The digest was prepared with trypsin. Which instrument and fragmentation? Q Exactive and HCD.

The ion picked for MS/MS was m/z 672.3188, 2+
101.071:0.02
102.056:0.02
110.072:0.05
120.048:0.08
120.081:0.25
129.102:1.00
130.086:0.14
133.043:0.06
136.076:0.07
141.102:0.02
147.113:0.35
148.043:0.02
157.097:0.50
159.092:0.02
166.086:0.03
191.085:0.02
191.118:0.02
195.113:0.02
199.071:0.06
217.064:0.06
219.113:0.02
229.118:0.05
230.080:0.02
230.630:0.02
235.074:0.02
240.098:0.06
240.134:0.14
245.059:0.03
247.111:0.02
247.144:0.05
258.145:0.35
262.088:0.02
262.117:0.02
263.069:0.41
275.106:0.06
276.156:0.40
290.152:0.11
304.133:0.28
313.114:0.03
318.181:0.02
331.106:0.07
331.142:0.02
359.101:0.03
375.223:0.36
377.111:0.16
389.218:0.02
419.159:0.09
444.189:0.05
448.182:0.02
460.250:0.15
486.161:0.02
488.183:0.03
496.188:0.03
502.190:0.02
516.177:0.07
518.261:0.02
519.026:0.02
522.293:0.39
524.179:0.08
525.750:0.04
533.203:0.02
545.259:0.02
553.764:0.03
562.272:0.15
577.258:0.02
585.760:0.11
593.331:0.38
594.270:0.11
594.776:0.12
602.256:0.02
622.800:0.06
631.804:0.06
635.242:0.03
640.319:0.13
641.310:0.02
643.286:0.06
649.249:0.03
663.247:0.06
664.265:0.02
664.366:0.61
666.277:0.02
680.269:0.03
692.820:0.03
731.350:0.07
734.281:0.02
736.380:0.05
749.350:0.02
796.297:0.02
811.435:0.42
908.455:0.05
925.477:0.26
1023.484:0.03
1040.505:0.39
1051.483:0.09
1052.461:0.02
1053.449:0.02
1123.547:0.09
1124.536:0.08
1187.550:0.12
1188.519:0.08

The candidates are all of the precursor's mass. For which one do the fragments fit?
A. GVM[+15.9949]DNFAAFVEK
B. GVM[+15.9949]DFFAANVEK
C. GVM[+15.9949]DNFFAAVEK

A, sequence GVM[+15.9949]DNFAAFVEK. Matched b and y ions stand at 16 for A, 10 for B and 14 for C.

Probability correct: 0.99
Ions assigned:
102.06 → immonium E
120.08 → immonium F
129.10 → a2
130.09 → y1-NH3
147.11 → y1
157.10 → b2
191.12 → int FA-CO
219.11 → int FA
229.12 → int VE
235.07 → int M[+15.9949]D-CO
240.13 → b3-CH4SO
247.11 → int VM[+15.9949]
247.14 → int FV
258.15 → y2-H2O
262.12 → int NF
263.07 → int M[+15.9949]D
276.16 → y2
290.15 → int FAA
304.13 → b3
318.18 → int AFV
375.22 → y3
377.11 → int M[+15.9949]DN
389.22 → int AAFV
419.16 → b4
448.18 → int DNFA
516.18 → b5-NH3
522.29 → y4
524.18 → int M[+15.9949]DNF
533.20 → b5
562.27 → y10-CH4SO++
585.76 → y10-NH3++
593.33 → y5
594.27 → y10++
594.78 → y10++ iso1
640.32 → p-CH4SO++
663.25 → b6-NH3
664.37 → y6
680.27 → b6
734.28 → b7-NH3
811.44 → y7
908.46 → y8-NH3
925.48 → y8
1023.48 → y9-NH3
1040.51 → y9
1123.55 → y10-CH4SO
1187.55 → y10